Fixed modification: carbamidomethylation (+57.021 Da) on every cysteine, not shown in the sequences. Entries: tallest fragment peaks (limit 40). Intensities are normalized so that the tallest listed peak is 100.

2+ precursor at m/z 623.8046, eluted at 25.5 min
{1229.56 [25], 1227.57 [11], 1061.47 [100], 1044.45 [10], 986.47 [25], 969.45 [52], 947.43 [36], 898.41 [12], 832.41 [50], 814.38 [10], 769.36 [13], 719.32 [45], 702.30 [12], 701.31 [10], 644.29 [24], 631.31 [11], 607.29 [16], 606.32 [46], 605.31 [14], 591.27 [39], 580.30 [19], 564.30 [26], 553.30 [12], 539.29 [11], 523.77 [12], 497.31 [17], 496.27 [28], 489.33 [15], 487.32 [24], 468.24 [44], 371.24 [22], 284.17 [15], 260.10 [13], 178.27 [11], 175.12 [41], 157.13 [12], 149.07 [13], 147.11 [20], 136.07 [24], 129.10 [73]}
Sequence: GKNDLQTEADR
Certainty: 99%
Modifications: none; Elemental formula: C49H83N17O21; Calculated mass: 1245.5949 Da; Precursor mass error: -0.2 ppm; Explained intensity: 34%; Backbone bonds with an ion: 6 of 10; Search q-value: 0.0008; Residues the ladder does not order: G1-K2, T7-D10
What each peak is:
175.12  y1
591.27  y5
719.32  y6
832.41  y7
947.43  y8
1061.47  y9
701.31  y6-18
702.30  y6-17
1044.45  y9-17

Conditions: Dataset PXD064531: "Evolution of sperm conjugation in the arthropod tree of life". Recorded for this sample: organism: Cuerna striata; material: spermatostyles (pooled from several males); extract: SDS-PAGE gel slice, in-gel tryptic digest; fraction: gel slice 3. Protein cleavage by trypsin. Measured on Orbitrap Fusion Lumos.